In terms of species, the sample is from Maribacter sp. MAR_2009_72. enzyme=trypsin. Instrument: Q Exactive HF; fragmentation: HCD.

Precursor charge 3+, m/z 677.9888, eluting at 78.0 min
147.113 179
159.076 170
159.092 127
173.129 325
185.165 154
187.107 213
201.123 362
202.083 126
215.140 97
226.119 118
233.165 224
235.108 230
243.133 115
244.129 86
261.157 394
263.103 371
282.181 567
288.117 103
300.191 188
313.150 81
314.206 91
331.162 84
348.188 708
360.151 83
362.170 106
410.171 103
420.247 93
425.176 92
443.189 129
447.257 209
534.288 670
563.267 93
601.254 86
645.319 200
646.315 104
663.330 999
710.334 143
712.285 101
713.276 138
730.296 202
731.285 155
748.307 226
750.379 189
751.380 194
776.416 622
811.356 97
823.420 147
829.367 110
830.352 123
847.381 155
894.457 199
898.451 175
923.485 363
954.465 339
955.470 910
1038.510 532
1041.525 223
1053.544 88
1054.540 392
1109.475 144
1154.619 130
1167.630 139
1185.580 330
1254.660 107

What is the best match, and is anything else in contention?
SANSTSAEVFDFLESVSNK (0.99)

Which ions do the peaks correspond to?
y1 = 147.113, b2 = 159.076, int(NS) = 202.083, int(LE-CO) = 215.140, int(FD-CO) = 235.108, int(LE) = 243.133, y2-NH3 = 244.129, y2 = 261.157, int(FD) = 263.103, int(SAE) = 288.117, y3-NH3 = 331.162, y3 = 348.188, b4 = 360.151, int(VFD) = 362.170, int(FDF) = 410.171, b5-H2O = 443.189, y4 = 447.257, y5 = 534.288, b7-H2O = 601.254, y6-H2O = 645.319, y6 = 663.330, b8-H2O = 730.296, b8-NH3 = 731.285, b8 = 748.307, y7 = 776.416, b9-H2O = 829.367, b9-NH3 = 830.352, b9 = 847.381, y8 = 923.485, y9 = 1038.510, b11 = 1109.475, y10 = 1185.580
Looks chimeric with: VSLVGFGSWSVSK (2+, m/z 676.87): b2 = 187.107, b3 = 300.191, y4 = 420.247, y7 = 750.379, y9 = 954.465